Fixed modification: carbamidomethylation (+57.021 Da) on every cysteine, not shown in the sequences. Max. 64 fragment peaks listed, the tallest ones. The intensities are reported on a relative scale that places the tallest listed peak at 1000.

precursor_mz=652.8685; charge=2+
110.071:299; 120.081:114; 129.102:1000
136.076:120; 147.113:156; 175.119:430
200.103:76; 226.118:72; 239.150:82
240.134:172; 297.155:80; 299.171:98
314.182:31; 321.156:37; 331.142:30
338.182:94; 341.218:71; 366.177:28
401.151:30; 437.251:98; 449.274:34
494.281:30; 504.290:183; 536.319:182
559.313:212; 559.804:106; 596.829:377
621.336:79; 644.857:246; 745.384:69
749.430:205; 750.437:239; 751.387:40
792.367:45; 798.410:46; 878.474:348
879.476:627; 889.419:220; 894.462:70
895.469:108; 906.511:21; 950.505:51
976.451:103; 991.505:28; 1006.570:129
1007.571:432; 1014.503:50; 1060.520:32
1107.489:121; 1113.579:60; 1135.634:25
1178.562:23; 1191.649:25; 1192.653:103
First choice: IGQKENVVVYR - 0.99
Mods: none; Precursor error: -1.8 ppm; Bond coverage: 8 of 10; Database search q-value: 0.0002; Source protein: DNA excision repair protein ERCC-6-like (ERCC6L, Q2NKX8); Taxon: Homo sapiens; Observed mass: 1303.722 Da; Order not fixed by the main ion series: G2-Q3, N6-V7
Identified fragments:
136.076,imm Y
175.119,y1
299.171,b3
314.182,internal-GQK
321.156,y2-NH3
338.182,y2
437.251,y3
536.319,y4
749.430,y6
878.474,y7
1006.570,y8
1191.649,y10

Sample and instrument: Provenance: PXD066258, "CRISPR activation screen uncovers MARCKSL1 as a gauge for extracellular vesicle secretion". Sampled organism(s): Homo sapiens. Enzyme used for proteolysis: trypsin. Fragmentation technique: HCD.